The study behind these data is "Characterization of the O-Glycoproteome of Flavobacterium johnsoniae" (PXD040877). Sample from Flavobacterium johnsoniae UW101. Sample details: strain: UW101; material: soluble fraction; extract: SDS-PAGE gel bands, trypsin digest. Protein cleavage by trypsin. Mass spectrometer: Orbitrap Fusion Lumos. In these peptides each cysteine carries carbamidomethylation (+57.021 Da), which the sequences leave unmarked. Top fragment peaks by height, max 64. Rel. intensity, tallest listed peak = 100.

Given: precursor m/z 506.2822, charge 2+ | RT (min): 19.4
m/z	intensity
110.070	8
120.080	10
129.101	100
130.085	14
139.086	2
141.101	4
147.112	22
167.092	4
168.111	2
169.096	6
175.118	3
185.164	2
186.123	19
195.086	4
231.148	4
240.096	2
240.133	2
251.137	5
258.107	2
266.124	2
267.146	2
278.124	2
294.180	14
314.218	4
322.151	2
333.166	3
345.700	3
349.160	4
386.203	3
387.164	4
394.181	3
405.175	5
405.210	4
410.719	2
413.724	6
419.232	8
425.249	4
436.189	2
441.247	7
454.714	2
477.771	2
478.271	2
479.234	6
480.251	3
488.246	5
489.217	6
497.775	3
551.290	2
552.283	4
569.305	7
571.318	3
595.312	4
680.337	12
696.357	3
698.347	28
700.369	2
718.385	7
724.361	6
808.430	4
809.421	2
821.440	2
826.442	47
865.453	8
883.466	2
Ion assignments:
129.10	y1-18
826.44	y6
698.35	y5
147.11	y1
186.12	b2
130.09	y1-17
294.18	y2
680.34	y5-18
120.08	imm(F)
865.45	b7
718.39	b6
441.25	y3
569.31	y4
413.72	y6(2+)
169.10	b2-17
405.18	int(EQF)
808.43	y6-18
405.21	y6-17(2+)
552.28	y4-17
425.25	b4-18
387.16	int(EQF-18)
314.22	b3
386.20	int(KEQ)
571.32	b5
809.42	y6-17
478.27	y7(2+)+i
258.11	int(EQ)
477.77	y7(2+)
700.37	b6-18
168.11	b2-18
240.10	int(EQ-18)
Candidate sequences:
#1 GKKEQFFK (0.99)
PTMs: none; Elemental formula: C48H74N12O12; Monoisotopic mass: 1010.5549 Da; Matched intensity: 75%; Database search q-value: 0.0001; Source protein: Two component transcriptional regulator, LytTR family (Fjoh_3976, A5FCT4); Observed mass: 1010.550 Da; Residues the ladder does not order: none